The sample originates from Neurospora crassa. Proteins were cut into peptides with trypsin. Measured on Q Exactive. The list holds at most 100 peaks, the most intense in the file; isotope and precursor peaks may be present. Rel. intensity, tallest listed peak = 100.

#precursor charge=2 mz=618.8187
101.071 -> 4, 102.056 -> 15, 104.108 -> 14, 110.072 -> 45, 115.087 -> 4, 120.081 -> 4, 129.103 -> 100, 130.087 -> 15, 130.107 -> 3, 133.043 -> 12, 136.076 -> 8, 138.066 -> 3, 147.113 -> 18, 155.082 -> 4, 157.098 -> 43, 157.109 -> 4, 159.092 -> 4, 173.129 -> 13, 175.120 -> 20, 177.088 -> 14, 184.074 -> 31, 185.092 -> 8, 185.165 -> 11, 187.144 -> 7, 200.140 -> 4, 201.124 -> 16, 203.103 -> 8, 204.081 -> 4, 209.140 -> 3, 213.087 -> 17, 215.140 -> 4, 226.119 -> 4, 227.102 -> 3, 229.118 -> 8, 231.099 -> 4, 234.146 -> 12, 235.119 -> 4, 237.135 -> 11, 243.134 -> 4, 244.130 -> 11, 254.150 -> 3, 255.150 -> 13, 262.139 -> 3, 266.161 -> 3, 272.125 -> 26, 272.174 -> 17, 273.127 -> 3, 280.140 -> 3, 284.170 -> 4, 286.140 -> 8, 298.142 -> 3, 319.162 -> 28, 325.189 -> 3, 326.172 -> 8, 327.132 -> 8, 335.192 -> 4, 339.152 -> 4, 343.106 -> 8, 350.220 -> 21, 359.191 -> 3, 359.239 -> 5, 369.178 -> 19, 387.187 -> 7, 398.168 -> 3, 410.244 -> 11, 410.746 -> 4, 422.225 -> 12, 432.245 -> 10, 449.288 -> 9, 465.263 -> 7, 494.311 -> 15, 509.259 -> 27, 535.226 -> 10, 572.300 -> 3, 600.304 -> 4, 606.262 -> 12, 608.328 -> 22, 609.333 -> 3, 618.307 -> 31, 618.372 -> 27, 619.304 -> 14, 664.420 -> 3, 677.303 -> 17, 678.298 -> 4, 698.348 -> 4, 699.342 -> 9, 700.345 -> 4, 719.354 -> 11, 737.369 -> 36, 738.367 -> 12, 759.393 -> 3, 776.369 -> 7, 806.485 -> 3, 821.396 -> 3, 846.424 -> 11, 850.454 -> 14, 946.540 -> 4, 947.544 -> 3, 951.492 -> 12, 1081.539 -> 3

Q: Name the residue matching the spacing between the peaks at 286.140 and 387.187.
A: The spacing of 101.047 matches threonine (T), whose residue mass is 101.048.

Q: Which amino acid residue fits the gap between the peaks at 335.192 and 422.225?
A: Observed 87.033, residue mass 87.032, matched to serine (S).

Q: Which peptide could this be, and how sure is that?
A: GVETIEVSSTSK
Conf.: 99%

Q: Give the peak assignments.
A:
y1 147.11
y2 234.15
y3 335.19
y4 422.23
y5 509.26
y6 608.33
y7 737.37
y8 850.45
y9 951.49
b2 157.10
b3 286.14
b4 387.19
y1-NH3 130.09
y7-H2O 719.35
b4-H2O 369.18
a2 129.10
a4 359.19
Imm-E 102.06
a2 13C 130.11
y6 13C 609.33
y7 13C 738.37

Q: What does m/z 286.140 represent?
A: Peak m/z 286.140 -> b3: the first 3 residues (GVE), charge 1+.